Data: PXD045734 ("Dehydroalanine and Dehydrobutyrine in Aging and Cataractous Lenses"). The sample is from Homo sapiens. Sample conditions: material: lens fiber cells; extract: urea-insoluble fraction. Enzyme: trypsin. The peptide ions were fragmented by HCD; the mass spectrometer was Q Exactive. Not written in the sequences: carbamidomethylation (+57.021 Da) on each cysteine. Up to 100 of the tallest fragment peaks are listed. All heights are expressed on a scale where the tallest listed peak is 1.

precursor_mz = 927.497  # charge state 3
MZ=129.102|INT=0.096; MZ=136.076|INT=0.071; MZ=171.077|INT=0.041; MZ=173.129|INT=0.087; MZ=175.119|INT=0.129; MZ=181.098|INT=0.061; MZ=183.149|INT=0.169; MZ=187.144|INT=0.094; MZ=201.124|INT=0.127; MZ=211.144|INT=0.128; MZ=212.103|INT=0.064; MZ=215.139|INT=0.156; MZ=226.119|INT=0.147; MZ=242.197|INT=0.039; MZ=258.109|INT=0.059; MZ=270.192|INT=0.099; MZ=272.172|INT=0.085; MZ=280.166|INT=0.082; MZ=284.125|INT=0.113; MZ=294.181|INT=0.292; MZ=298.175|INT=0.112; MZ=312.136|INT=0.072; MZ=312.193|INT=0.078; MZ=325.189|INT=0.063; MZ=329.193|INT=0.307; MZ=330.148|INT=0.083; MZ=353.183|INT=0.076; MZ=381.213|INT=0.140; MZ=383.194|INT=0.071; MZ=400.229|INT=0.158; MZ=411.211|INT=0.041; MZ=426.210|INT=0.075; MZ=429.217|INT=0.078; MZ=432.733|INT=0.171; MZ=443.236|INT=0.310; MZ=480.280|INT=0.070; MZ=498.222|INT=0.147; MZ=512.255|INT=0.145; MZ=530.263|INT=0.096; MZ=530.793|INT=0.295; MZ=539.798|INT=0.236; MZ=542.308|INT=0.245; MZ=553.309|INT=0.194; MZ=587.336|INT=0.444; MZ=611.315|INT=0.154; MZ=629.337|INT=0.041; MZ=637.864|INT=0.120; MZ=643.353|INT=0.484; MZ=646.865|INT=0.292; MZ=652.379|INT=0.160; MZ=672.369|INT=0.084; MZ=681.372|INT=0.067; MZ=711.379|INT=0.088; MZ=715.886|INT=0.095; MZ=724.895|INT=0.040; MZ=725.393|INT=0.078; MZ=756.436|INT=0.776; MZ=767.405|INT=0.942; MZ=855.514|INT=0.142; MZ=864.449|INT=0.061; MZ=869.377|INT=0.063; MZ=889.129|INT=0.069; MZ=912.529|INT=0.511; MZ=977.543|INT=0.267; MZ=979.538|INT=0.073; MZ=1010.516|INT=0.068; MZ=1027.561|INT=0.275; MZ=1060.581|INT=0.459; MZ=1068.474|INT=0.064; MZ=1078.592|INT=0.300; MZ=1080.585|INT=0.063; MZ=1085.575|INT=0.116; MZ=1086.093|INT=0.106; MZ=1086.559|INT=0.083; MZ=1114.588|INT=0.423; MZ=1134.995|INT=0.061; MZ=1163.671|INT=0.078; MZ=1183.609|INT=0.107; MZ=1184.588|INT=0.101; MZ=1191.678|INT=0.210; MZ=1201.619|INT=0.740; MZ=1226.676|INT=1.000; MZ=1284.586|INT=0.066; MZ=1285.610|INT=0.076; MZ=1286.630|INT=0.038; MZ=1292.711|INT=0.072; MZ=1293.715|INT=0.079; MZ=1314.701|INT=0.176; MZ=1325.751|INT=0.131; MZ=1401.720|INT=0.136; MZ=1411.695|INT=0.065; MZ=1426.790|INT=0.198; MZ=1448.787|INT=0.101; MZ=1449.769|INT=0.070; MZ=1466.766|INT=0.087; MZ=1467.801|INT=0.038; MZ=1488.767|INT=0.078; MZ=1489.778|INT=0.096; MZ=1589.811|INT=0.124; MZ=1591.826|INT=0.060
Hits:
* RIPADVDPLTITSSLSSDGVLTVNGPR, 99%
Mods: none
Formula: C119H202N34O42
Calculated mass: 2779.4716 Da
Intensity explained: 69%
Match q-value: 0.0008
Source protein: Alpha-crystallin B chain (CRYAB, P02511)
Position in protein: 123-149
Protein's organism: Homo sapiens
Observed mass: 2779.469 Da
Termini: one end was not made by the enzyme
Peaks accounted for: SL-CO internal (173.129); y1 (175.119); IP-CO internal (183.149); LT-CO internal (187.144); SL internal (201.124); IP internal (211.144); LT internal (215.139); a2 (242.197); b2 (270.192); y2 (272.172); PAD internal (284.125); PLT-H2O internal (294.181); PLT internal (312.193); y3 (329.193); PADV internal (383.194); y4-NH3 (426.210); b8 2+ (432.733); y4 (443.236); PADVD internal (498.222); b10-H2O 2+ (530.793); b10 2+ (539.798); y5 (542.308); b5 (553.309); b11-H2O 2+ (587.336); b12-H2O 2+ (637.864); y6 (643.353); b12 2+ (646.865); b6 (652.379); b13-H2O 2+ (681.372); b14-H2O 2+ (724.895); y7 (756.436); b7 (767.405); b8 (864.449); y9 (912.529); b9 (977.543); y10 (1027.561); b10-H2O (1060.581); b10 (1078.592); y11 (1114.588); a11 (1163.671); y12-H2O (1183.609); y12-NH3 (1184.588); b11 (1191.678); y12 (1201.619); b12 (1292.711); b12 13C (1293.715); y13 (1314.701); b14-H2O (1448.787); b14-NH3 (1449.769); y15 (1488.767); y15 13C (1489.778); y16 (1589.811)